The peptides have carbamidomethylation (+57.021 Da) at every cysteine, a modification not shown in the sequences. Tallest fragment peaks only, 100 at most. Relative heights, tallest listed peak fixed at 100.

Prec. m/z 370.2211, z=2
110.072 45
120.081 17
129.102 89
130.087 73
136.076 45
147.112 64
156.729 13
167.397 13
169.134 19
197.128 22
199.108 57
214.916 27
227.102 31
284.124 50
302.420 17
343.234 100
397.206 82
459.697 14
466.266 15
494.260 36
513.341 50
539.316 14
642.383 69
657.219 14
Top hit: PEGIPVK
ID confidence: almost certain
Modified residues: none | Chemical formula: C34H58N8O10 | Mass error: +0.1 ppm | Intensity explained: 78% | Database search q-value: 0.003 | Protein's organism: Homo sapiens | Precursor neutral mass: 738.428 Da | Peptide ends: one end was not made by the enzyme | Residues the ladder does not order: none
Peak identities: 129.10 (y1-H2O); 130.09 (y1-NH3); 147.11 (y1); 169.13 (PV-CO internal); 197.13 (PV internal); 199.11 (a2); 227.10 (b2); 284.12 (b3); 343.23 (y3); 397.21 (b4); 466.27 (a5); 494.26 (b5); 513.34 (y5); 642.38 (y6)

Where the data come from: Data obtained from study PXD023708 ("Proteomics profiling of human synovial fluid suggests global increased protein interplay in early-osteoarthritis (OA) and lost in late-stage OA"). The sample is from Homo sapiens. The sample: material: synovial fluid; clinical group: knee osteoarthritis. Protease for the digest: trypsin. Data were collected with HCD fragmentation on Q Exactive HF-X.